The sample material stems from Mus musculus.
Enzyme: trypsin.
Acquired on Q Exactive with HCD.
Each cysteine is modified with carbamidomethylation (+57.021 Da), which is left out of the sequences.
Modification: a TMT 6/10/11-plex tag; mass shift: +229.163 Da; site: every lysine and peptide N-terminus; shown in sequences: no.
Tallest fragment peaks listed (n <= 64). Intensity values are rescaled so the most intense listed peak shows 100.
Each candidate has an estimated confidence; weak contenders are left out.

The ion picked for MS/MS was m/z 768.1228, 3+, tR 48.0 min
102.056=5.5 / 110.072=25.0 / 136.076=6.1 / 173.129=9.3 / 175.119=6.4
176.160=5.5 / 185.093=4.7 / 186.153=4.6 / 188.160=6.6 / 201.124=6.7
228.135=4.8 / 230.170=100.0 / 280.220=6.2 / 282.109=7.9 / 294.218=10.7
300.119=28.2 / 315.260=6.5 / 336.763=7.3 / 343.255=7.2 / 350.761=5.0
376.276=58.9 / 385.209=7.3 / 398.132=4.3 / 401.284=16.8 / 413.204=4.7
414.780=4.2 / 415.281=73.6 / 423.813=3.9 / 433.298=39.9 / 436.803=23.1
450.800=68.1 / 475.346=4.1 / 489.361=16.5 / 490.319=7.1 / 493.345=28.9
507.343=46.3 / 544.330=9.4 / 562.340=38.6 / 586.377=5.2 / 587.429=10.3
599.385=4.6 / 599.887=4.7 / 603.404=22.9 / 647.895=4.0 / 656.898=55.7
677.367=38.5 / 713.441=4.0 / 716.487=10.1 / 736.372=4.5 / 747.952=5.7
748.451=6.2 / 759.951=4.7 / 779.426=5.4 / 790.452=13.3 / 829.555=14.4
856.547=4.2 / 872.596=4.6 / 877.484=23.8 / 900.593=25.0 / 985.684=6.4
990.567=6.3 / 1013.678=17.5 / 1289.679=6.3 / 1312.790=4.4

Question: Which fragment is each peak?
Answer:
376.276  y(1)
433.298  y(2)
562.340  y(3)
677.367  y(4)
790.452  y(5)
877.484  y(6)
990.567  y(7)
1289.679  y(10)
587.429  b(1)
294.218  b(1)++
350.761  b(2)++
829.555  b(3)
415.281  b(3)++
900.593  b(4)
450.800  b(4)++
1013.678  b(5)
507.343  b(5)++
599.385  b(7)++
1312.790  b(8)
656.898  b(8)++
713.441  b(9)++
544.330  y(3)-H2O
647.895  b(8)-H2O++
747.952  b(10)-H2O++
872.596  a(4)
985.684  a(5)
173.129  int(IS-CO)
185.093  int(PS)
201.124  int(IS)
282.109  int(PSD-H2O)
300.119  int(PSD)
413.204  int(LPSD)
102.056  imm(E)
230.170  intact tag
599.887  b(7)++ iso1
748.451  b(10)-H2O++ iso1

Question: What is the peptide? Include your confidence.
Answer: KIEALPSDISIDEGK [99%]